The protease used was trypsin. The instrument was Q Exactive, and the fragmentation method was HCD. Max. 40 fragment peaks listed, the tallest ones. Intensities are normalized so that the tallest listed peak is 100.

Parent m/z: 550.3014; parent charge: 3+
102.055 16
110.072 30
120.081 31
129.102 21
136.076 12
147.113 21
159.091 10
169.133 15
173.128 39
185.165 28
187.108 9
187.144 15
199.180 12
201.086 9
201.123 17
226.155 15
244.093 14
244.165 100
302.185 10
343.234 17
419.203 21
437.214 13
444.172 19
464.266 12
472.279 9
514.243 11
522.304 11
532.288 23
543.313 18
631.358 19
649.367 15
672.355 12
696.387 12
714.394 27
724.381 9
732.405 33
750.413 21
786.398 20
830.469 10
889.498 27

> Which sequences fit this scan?
EGIHLVTINEAEVPK (near certain)

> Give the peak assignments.
  147.11 y1
  244.17 y2
  343.23 y3
  472.28 y4
  543.31 y5
  672.36 y6
  786.40 y7
  437.21 b4
  649.37 b6
  750.41 b7
  129.10 y1-H2O
  226.16 y2-H2O
  419.20 b4-H2O
  532.29 b5-H2O
  631.36 b6-H2O
  732.41 b7-H2O
  102.06 a1
  173.13 internal VT-CO
  201.09 internal EA
  201.12 internal VT
  244.09 internal NE
  444.17 internal NEAE
  110.07 immonium H

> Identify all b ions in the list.
b4, b6 and b7.

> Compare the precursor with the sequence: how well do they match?
By calculation the m/z is 550.3017, which means an error of -0.5 ppm.

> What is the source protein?
Zinc finger matrin-type protein CG9776 (CG9776, Q9V468), residues 1144 to 1158.